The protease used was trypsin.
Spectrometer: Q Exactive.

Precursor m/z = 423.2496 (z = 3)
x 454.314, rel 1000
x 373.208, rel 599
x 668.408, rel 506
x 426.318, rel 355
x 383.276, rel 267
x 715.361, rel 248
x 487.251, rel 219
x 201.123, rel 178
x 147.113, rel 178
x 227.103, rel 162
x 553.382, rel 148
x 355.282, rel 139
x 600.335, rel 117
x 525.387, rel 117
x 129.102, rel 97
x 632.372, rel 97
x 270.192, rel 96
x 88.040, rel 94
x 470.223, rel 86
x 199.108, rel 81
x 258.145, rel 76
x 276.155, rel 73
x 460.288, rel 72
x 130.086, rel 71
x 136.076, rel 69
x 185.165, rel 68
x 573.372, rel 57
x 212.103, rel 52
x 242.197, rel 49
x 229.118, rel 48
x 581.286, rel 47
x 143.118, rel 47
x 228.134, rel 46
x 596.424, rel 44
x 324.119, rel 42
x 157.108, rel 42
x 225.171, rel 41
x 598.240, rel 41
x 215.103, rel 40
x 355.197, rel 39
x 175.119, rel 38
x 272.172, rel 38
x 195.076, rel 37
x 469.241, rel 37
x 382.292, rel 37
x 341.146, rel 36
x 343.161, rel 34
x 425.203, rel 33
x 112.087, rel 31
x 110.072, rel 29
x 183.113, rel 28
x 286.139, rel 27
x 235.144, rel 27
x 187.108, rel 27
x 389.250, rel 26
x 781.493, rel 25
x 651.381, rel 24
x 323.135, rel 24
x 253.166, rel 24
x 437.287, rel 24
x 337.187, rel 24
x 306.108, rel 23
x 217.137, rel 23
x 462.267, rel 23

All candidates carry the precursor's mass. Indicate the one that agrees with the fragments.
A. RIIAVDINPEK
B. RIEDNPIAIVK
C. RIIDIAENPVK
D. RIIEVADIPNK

RIIAVDINPEK, candidate A.

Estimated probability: 99%
Fragment matches: b4+ = 454.314, y3+ = 373.208, b6+ = 668.408, a4+ = 426.318, b3+ = 383.276, y6+ = 715.361, y4+ = 487.251, int. DI-CO = 201.123, y1+ = 147.113, int. PE = 227.103, b5+ = 553.382, a3+ = 355.282, y5+ = 600.335, a5+ = 525.387, y1-H2O+ = 129.102, b2+ = 270.192, imm D = 88.040, y4-NH3+ = 470.223, int. PE-CO = 199.108, y2-H2O+ = 258.145, y2+ = 276.155, y1-NH3+ = 130.086, int. NP = 212.103, a2+ = 242.197, int. DI = 229.118, int. IN = 228.134, int. VD = 215.103, y3-H2O+ = 355.197, y4-H2O+ = 469.241, int. NPE = 341.146, int. DIN = 343.161, imm R-NH3 = 112.087, int. AVD = 286.139, y3++ = 187.108, b7+ = 781.493, b6-NH3+ = 651.381, int. NPE-H2O = 323.135, b2-NH3+ = 253.166, b4-NH3+ = 437.287